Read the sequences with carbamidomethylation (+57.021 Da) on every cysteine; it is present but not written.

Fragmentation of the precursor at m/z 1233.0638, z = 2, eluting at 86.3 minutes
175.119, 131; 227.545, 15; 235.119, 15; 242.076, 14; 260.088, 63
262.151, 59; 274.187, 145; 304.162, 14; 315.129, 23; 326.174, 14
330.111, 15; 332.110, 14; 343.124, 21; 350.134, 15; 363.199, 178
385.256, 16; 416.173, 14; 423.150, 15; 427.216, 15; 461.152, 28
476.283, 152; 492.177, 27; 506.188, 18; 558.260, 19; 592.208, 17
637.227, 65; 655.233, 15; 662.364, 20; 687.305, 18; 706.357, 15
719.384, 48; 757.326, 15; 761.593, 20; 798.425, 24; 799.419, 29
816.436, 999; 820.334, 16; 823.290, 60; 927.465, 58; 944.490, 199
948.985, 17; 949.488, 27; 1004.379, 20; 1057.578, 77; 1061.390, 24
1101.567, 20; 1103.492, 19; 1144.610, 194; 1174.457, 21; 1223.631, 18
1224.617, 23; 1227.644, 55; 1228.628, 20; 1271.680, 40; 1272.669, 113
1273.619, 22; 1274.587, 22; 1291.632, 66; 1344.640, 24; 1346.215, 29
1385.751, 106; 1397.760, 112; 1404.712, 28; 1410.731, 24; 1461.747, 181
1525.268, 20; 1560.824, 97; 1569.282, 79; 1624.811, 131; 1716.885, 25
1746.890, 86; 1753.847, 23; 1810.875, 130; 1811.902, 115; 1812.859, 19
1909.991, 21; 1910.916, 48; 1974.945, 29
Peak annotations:
175.12	y1+
262.15	y2+
363.20	y3+
476.28	y4+
662.36	y5+
719.38	y6+
816.44	y7+
944.49	y8+
1057.58	y9+
1144.61	y10+
1291.63	y11+
1404.71	y12+
1461.75	y13+
1624.81	y14+
1753.85	y15+
1810.88	y16+
260.09	b3+
492.18	b5+
655.23	b6+
1004.38	b9+
1061.39	b10+
1174.46	b11+
798.43	y7-H2O+
799.42	y7-NH3+
927.47	y8-NH3+
1227.64	y11-CH4SO+
1273.62	y11-H2O+
1397.76	y13-CH4SO+
1560.82	y14-CH4SO+
1746.89	y16-CH4SO+
242.08	b3-H2O+
637.23	b6-H2O+
823.29	b8-H2O+
350.13	int(YGE)
Top candidate: GSDMTYGEYGLM(ox)SLQPGWITSR [very high, 99%]
Modified residues: oxidation on M12
Error: +3.7 ppm
Bonds covered: 18 of 21
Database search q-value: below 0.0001
Protein match: Large ribosomal subunit protein uL16 (rplP, Q1D768)
Position in protein: 24-45
Precursor neutral mass: 2464.113 Da
Order taken from the database: G1-D3, M4-T5

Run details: Species of origin: Myxococcus xanthus DK 1622. Experimental condition: strain: DK1622 derivative. For digestion, trypsin was used. Recorded on Q Exactive.